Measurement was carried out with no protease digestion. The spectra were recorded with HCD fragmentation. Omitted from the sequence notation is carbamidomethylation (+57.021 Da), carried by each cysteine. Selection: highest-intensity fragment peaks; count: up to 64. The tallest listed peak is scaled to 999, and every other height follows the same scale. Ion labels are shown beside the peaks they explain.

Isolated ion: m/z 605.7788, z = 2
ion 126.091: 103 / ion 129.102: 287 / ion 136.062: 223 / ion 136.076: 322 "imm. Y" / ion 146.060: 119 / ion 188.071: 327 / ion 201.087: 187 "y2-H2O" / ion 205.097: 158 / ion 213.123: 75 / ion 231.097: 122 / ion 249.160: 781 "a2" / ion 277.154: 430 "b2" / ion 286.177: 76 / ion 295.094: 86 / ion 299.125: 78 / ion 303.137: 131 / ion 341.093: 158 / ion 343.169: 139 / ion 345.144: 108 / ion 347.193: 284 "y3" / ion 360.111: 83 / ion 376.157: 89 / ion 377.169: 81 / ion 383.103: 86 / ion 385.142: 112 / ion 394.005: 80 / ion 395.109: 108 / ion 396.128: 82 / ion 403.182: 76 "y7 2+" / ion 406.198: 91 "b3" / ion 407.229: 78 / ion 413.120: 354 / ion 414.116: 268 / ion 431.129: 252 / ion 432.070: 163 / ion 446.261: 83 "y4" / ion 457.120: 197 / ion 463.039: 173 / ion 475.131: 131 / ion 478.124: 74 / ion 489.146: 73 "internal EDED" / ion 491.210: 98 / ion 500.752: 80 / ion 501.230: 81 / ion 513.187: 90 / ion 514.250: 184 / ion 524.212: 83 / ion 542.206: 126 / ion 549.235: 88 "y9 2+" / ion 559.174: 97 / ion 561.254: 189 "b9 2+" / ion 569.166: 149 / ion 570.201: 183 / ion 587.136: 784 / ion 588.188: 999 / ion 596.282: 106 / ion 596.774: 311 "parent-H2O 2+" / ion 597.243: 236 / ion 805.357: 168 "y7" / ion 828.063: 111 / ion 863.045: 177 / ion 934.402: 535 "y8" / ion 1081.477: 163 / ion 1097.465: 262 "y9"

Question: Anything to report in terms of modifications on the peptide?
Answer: No modification to report.

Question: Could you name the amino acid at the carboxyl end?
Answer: Alanine, i.e. A.

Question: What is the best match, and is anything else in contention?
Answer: IYEDEDVKEA
Probability: 0.99

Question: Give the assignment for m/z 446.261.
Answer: Peak m/z 446.261 -> y4: the last 4 residues (VKEA), charge 1+.